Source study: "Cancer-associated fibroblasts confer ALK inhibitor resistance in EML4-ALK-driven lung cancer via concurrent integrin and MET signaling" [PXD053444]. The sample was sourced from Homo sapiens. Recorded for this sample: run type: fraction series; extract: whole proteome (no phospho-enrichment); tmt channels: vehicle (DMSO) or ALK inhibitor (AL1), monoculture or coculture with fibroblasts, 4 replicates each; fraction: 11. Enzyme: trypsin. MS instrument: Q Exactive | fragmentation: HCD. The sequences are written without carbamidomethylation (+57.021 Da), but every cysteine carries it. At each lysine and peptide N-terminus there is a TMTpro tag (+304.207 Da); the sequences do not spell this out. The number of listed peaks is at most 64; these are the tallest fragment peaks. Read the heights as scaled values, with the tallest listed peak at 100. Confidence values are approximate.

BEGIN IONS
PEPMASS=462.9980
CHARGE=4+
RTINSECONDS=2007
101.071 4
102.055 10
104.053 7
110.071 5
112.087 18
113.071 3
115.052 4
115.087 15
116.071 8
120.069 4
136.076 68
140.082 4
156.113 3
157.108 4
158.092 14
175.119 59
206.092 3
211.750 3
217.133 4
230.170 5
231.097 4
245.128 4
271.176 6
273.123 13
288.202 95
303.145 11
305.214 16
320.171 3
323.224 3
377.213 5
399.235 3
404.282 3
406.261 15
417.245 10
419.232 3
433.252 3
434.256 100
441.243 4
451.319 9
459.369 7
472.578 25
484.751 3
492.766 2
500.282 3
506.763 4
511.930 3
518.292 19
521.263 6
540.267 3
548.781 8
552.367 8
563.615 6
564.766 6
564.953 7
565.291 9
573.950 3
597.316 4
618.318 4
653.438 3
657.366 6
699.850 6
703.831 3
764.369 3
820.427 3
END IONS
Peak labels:
434.256  b1
288.202  y2
136.076  imm(Y)
175.119  y1
472.578  y10 3+
518.292  y4
112.087  imm(R-NH3)
305.214  tag ion
406.261  a1
158.092  y1-NH3
417.245  y3
102.055  imm(E)
548.781  y8 2+
104.053  imm(M)
271.176  y2-NH3
657.366  y5-NH3
521.263  b9 3+
699.850  y10-NH3 2+
377.213  b3 2+
506.763  b5 2+
157.108  y1-H2O
618.318  y9-NH3 2+
441.243  b4 2+
597.316  b2
101.071  imm(Q)
231.097  internal TE
399.235  y3-H2O
484.751  y7 2+
820.427  y6-NH3
419.232  y6 2+
320.171  internal YR
540.267  y8-NH3 2+
500.282  y4-H2O
Best match: EYRQMYRTEIR
Confidence in the match: 0.99
Elemental formula: C74[13C]7H130N22[15N]2O23S
Calculated monoisotopic mass: 1847.9637 Da
Intensity explained: 77%
Bonds covered: 9 of 10
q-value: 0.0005
From protein: Large ribosomal subunit protein uL30 (RPL7, P18124)
Protein's organism: Homo sapiens
Order not fixed by the main ion series: Y6-R7